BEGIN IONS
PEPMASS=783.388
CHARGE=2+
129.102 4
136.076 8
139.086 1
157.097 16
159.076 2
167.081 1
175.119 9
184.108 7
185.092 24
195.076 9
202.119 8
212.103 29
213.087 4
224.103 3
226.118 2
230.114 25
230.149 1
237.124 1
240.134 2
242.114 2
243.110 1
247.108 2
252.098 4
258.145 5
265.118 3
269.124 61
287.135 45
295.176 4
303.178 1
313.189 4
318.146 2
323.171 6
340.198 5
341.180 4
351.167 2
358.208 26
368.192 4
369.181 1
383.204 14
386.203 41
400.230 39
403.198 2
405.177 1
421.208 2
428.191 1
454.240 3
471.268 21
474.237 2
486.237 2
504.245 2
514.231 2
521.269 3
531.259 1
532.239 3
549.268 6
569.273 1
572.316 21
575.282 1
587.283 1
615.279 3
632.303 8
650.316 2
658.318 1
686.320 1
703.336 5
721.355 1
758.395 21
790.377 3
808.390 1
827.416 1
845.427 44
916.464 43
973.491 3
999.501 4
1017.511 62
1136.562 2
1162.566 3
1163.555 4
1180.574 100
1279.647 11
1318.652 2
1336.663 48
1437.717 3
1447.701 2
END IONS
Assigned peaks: 175.119 y1, 303.178 y2, 400.230 y3, 471.268 y4, 572.316 y5, 758.395 y6, 845.427 y7, 916.464 y8, 1017.511 y9, 1180.574 y10, 1279.647 y11, 1336.663 y12, 1437.717 y13, 230.114 b2, 287.135 b3, 386.203 b4, 549.268 b5, 650.316 b6, 721.355 b7, 808.390 b8, 383.204 y3-NH3, 454.240 y4-NH3, 827.416 y7-H2O, 999.501 y9-H2O, 1162.566 y10-H2O, 1163.555 y10-NH3, 1318.652 y12-H2O, 212.103 b2-H2O, 269.124 b3-H2O, 368.192 b4-H2O, 531.259 b5-H2O, 632.303 b6-H2O, 703.336 b7-H2O, 790.377 b8-H2O, 202.119 a2, 358.208 a4, 521.269 a5, 129.102 GV-CO internal, 157.097 GV internal, 159.076 TG internal, 226.118 PQ internal, 237.124 YT-CO internal, 240.134 TGV-H2O internal, 247.108 YT-H2O internal, 258.145 TGV internal, 265.118 YT internal, 421.208 TGVY internal, 136.076 immonium Y
Best hit: [Carbamidomethyl]-ATGVYTASWTAPQR
Confidence: 0.80
Observed mass: 1564.761 Da

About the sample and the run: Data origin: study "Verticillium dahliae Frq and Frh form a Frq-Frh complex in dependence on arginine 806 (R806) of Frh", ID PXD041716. The sample was sourced from Verticillium dahliae JR2. Experimental condition: strain: JR2; material: mycelium; medium: simulated xylem medium; time: 2 days; extract: GFP pull-down eluate. The proteins underwent trypsin digestion. The instrument in this experiment was Q Exactive HF. The software merged each recognised isotope cluster into one peak at charge 1.